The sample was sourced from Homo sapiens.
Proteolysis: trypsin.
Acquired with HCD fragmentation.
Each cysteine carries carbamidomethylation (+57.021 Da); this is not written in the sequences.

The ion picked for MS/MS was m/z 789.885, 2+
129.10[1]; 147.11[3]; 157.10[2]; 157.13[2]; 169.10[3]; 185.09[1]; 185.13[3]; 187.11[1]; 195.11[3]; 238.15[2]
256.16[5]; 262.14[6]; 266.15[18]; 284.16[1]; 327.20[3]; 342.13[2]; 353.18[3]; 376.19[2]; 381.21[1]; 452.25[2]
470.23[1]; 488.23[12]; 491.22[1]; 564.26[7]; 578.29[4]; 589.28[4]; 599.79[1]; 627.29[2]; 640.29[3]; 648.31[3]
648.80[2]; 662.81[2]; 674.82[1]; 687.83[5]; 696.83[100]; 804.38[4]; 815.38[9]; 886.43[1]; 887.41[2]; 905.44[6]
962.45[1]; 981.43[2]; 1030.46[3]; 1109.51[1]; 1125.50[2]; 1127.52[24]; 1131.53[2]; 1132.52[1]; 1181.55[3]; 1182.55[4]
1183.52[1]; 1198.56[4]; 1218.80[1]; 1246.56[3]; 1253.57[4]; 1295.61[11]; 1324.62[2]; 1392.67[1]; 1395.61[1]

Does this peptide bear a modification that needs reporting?
No reportable modification.

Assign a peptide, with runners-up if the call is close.
VSPPAPGSAPETPEDK (confidence 99%)

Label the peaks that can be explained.
147.11: y1, 262.14: y2, 488.23: y4, 589.28: y5, 815.38: y7, 1030.46: y10, 1127.52: y11, 564.26: y11 2+, 1198.56: y12, 599.79: y12 2+, 1295.61: y13, 648.31: y13 2+, 1392.67: y14, 696.83: y14 2+, 187.11: b2, 284.16: b3, 381.21: b4, 452.25: b5, 129.10: y1-H2O, 470.23: y4-H2O, 1109.51: y11-H2O, 687.83: y14-H2O 2+, 169.10: b2-H2O, 266.15: b3-H2O, 256.16: a3, 157.10: internal SP-CO, 185.09: internal SP, 195.11: internal PP, 342.13: internal PED, 353.18: internal SPPA

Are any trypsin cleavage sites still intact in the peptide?
No missed cleavages.

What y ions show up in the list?
y1, y2, y4, y5, y7, y10, y11, y12, y13 and y14.

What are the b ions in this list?
b2, b3, b4 and b5.